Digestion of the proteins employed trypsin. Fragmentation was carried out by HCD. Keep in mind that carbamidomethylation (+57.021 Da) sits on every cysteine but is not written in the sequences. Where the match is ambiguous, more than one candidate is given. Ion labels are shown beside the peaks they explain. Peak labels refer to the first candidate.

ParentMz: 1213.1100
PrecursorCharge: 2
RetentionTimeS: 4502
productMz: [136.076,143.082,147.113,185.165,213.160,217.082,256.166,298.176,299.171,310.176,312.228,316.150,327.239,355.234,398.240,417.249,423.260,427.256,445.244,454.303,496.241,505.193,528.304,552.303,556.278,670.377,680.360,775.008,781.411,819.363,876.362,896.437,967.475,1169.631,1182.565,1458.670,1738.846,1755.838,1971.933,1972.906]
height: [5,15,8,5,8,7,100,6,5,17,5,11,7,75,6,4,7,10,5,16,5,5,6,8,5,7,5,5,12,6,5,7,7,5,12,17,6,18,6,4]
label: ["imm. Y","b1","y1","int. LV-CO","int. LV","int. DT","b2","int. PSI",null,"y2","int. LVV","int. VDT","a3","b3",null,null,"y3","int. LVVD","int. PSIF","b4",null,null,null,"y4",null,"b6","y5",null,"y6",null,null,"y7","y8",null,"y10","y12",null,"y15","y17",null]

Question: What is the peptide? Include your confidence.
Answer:
1. (+43.01)-VLVVDTPSIFESQADTQELYK, 99%

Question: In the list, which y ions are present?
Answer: y1, y2, y3, y4, y5, y6, y7, y8, y10, y12, y15 and y17.

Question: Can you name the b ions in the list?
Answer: b1, b2, b3, b4 and b6.

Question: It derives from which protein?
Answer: GTPase IMAP family member 5 (GIMAP5, Q96F15), residues 78 to 98.